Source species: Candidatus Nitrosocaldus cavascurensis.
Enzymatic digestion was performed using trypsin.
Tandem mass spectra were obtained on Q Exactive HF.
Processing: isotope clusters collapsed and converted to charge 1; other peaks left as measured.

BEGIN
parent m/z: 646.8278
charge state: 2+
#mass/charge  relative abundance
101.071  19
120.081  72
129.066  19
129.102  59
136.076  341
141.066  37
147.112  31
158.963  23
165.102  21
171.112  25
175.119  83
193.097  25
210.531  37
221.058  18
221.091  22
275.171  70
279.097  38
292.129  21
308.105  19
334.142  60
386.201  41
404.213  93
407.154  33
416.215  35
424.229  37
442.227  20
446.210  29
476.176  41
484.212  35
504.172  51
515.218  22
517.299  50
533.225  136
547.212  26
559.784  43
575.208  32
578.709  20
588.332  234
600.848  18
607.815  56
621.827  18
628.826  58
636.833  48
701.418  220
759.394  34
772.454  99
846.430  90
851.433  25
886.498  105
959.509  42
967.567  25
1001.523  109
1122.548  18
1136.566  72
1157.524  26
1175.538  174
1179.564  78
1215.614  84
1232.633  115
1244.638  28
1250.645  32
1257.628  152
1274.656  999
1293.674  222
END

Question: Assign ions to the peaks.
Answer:
ion	m/z
a2	101.071
b2	129.066
y1-H2O	129.102
immonium Y	136.076
y1	147.112
y3	275.171
b3	292.129
y4-H2O	386.201
y4	404.213
b4	407.154
b5-NH3	504.172
y5	517.299
b6-NH3	575.208
y6	588.332
y7	701.418
y8	772.454
y9	886.498
y10	1001.523

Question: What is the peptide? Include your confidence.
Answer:
#1 AGYDNAIAIEGAK, near certain

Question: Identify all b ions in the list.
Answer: b2, b3 and b4.